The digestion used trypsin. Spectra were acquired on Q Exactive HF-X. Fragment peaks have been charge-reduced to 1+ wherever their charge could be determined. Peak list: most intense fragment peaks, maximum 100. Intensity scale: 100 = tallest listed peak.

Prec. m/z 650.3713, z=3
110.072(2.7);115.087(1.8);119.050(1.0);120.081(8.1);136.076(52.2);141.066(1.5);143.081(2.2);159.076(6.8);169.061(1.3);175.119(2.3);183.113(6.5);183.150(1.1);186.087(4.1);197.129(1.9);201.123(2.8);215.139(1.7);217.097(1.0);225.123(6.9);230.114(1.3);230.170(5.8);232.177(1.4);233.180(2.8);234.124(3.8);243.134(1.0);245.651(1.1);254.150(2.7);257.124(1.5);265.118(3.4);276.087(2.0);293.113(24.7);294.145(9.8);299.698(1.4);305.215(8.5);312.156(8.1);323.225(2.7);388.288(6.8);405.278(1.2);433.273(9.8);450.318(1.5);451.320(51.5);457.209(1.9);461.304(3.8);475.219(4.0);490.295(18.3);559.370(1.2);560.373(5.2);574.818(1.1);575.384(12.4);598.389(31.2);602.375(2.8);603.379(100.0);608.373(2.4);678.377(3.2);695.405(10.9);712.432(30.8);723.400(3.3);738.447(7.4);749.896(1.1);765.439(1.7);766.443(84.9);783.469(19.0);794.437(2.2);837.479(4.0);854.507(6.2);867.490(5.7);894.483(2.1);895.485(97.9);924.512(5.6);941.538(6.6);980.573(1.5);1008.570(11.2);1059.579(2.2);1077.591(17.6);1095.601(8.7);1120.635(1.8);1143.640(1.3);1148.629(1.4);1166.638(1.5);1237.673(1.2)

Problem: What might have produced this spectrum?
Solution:
1. [+304.2071]-QGLYELSAANFK[+304.2071] [99%]

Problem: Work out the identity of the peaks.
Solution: 451.320 y1, 598.389 y2, 299.698 y2++, 712.432 y3, 783.469 y4, 854.507 y5, 941.538 y6, 433.273 b1, 490.295 b2, 603.379 b3, 766.443 b4, 895.485 b5, 1008.570 b6, 1095.601 b7, 1166.638 b8, 1237.673 b9, 695.405 y3-NH3, 837.479 y5-NH3, 924.512 y6-NH3, 1077.591 b7-H2O, 1148.629 b8-H2O, 405.278 a1, 575.384 a3, 738.447 a4, 867.490 a5, 980.573 a6, 115.087 int AA-CO, 141.066 int SA-H2O, 143.081 int AA, 159.076 int SA, 183.113 int LS-H2O, 186.087 int AN, 201.123 int LS, 215.139 int EL-CO, 225.123 int EL-H2O, 230.114 int SAA, 243.134 int EL, 257.124 int AAN, 265.118 int YE-CO, 293.113 int YE, 120.081 imm. F, 136.076 imm. Y, 305.215 cleaved tag

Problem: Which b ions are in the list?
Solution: b1, b2, b3, b4, b5, b6, b7, b8 and b9.

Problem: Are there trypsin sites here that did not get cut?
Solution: No missed sites.